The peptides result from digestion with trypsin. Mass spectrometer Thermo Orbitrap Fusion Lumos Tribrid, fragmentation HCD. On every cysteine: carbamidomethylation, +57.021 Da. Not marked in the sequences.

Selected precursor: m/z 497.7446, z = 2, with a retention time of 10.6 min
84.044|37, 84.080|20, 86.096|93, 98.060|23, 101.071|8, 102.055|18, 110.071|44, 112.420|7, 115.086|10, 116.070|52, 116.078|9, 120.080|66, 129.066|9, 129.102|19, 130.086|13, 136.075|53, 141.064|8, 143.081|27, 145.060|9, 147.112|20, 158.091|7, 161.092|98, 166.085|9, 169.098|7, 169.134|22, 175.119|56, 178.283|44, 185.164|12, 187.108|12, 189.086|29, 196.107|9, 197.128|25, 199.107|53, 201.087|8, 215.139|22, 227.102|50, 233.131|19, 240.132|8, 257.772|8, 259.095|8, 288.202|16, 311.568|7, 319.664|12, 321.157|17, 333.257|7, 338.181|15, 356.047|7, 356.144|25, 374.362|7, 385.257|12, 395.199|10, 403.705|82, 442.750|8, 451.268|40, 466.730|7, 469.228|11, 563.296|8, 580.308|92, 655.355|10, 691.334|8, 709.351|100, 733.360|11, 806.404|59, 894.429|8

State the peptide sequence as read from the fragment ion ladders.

The uncharged mass of the precursor at m/z 497.7446 (2+) is 993.475 Da.

For the y series, read from the C-terminus and start from water plus a proton (19.018):
y1 175.119: +156.101 = R
y2 338.181: +163.062 = Y
y3 451.268: +113.087 = L/I
y4 580.308: +129.040 = E
y5 709.351: +129.043 = E
y6 806.404: +97.053 = P
From the last y ion up to MH+: 188.08 = possibly G + M, or S + T

Reading, N- to C-terminus: <188.08>PEELYR (unresolved stretches are given as masses). L is written for L/I.

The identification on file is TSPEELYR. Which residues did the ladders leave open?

188.08 Da is TS, whose residues add up to 188.080.
The whole peptide comes to 993.477 Da, against 993.475 measured.

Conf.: confident
Peak identities:
mz,ion
84.04,imm(E-H2O)
86.10,imm(L/I)
102.06,imm(E)
136.08,imm(Y)
158.09,y1-NH3
161.09,a2
175.12,y1
189.09,b2
199.11,internal PE-CO
227.10,internal PE
321.16,y2-NH3
338.18,y2
356.14,internal PEE
403.71,y6²⁺
451.27,y3
469.23,internal PEEL
580.31,y4
691.33,y5-H2O
709.35,y5
806.40,y6